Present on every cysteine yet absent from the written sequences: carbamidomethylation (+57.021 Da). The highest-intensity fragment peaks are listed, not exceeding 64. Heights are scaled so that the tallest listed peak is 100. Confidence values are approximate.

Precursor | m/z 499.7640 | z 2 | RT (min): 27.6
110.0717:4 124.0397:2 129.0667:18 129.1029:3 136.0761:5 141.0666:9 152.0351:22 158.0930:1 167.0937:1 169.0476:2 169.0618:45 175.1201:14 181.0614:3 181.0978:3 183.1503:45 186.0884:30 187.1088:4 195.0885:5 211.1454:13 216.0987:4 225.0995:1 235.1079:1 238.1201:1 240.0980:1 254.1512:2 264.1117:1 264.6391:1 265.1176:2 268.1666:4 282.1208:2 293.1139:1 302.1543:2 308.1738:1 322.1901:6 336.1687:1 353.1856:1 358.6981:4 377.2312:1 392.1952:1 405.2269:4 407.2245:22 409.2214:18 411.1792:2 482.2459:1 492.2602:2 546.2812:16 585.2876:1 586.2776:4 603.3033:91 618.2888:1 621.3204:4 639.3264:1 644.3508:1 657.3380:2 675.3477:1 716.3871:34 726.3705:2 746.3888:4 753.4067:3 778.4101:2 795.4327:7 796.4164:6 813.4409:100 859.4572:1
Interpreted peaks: 110.0717 immonium H, 158.0930 a2, 167.0937 internal-GH-CO, 169.0618 b2-NH3, 175.1201 y1, 183.1503 internal-PL-CO, 186.0884 b2, 195.0885 internal-GH, 211.1454 internal-PL, 225.0995 internal-HS, 235.1079 internal-SF, 264.1117 internal-GHS-H2O, 264.6391 y4-H2O++, 268.1666 internal-PLG, 282.1208 internal-GHS, 302.1543 y5++, 308.1738 internal-LGH, 322.1901 y2, 358.6981 y6++, 392.1952 y3-NH3, 405.2269 internal-PLGH, 407.2245 y7++, 409.2214 y3, 492.2602 internal-PLGHS, 546.2812 y4, 585.2876 y5-H2O, 586.2776 y5-NH3, 603.3033 y5, 639.3264 internal-PLGHSF, 716.3871 y6, 795.4327 y7-H2O, 796.4164 y7-NH3, 813.4409 y7
ID: GQPLGHSFR 99%
Mods: none | Formula: C44H67N15O12 | Calculated mass: 997.5094 Da | Mass error: +4.1 ppm | Matched intensity: 82% | Cleavages seen: 7 of 8 | Source protein: Serine/threonine-protein kinase ULK4 (ULK4, Q96C45) | Residues: 329-337 | Taxon: Homo sapiens | Precursor neutral mass: 997.513 Da | Order not fixed by the main ion series: G1-Q2

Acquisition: The sample under study is from Homo sapiens. Precursors were fragmented using HCD.